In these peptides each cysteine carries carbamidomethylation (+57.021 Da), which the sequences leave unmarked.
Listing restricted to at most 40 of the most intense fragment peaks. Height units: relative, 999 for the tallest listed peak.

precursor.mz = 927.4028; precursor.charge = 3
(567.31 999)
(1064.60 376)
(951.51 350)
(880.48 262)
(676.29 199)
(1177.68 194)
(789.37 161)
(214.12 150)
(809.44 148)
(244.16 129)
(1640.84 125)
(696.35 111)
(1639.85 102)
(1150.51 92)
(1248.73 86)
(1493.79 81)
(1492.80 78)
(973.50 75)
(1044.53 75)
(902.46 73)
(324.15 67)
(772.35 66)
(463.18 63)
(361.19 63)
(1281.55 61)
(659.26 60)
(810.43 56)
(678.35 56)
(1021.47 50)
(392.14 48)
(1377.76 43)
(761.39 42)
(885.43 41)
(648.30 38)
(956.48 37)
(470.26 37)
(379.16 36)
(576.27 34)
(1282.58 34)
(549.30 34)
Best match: NTYLGDWYSVNWMEDSDVEDLTK
Assignment confidence: uncertain, 60%
Alternative assignments: other [uncertain, 40%]
Fragment matches: y9 = 1021.47, y10 = 1150.51, y11 = 1281.55, b3 = 379.16
Further peaks fit a co-eluting peptide: NVFDEAILAALEPPEPK (2+), giving b2 = 214.12, y2 = 244.16, y4 = 470.26, y5 = 567.31, b6 = 676.29, y6 = 696.35, b7 = 789.37, y7 = 809.44, y8 = 880.48, y9 = 951.51, b9 = 973.50, b10 = 1044.53, y10 = 1064.60, y11 = 1177.68, y13 = 1377.76, y15 = 1639.85

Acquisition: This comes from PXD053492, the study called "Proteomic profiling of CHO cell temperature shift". Sampled organism(s): Cricetulus griseus. Recorded for this sample: strain: CHO-K1 (monoclonal antibody producing); material: cells; medium: SFM-II; treatment: 37 °C (no shift). The digest was prepared with trypsin. Fragmentation was carried out by HCD, with Orbitrap Eclipse as the instrument.